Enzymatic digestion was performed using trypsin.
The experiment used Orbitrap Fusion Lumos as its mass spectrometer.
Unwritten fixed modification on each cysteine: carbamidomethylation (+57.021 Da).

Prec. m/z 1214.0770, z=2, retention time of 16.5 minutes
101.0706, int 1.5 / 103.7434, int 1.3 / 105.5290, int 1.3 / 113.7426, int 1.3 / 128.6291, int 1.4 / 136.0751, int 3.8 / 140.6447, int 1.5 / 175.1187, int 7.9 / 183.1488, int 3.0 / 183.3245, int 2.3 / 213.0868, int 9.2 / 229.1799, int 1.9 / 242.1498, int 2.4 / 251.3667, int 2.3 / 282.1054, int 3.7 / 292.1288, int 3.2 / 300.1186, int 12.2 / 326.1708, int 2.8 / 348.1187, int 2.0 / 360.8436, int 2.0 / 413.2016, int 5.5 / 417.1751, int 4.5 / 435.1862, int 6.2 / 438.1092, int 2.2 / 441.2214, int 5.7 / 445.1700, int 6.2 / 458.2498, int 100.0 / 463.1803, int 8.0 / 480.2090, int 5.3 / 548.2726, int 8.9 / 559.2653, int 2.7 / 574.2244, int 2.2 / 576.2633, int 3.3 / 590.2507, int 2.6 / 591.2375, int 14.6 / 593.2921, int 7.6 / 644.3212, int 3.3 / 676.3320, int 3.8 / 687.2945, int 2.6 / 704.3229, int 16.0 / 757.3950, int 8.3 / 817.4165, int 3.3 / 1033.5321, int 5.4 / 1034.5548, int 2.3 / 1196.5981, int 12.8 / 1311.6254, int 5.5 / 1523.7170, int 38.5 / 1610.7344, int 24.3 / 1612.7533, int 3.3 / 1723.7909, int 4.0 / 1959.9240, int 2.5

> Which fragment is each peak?
175.12: y1 +R
458.25: y3 +PW
644.32: y5 +AD
757.40: y6 +L
1033.53: y8 +YI
1196.60: y9 +Y
1311.63: y10 +D
1523.72: y12 +PD
1610.73: y13 +S
326.17: b3 +IPD
413.20: b4 +S
576.26: b5 +Y
704.32: b6 +Q
817.42: b7 +L
441.22: y3-NH3
687.29: b6-NH3
183.15: a2
548.27: a5
676.33: a6
213.09: internal PD
242.15: internal QL
282.11: internal PDS-H2O
292.13: internal YQ
300.12: internal PDS
463.18: internal PDSY
591.24: internal PDSYQ
101.07: immonium Q
136.08: immonium Y

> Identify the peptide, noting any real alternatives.
IPDSYQLSPDDYYILADPWR (99%)

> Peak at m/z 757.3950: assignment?
Ion y6 is the peak at m/z 757.3950: the last 6 residues (LADPWR), charge 1+.

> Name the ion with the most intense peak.
The signal at m/z 458.2498 is annotated y3: the last 3 residues (PWR), charge 1+.

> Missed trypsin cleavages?
None were missed.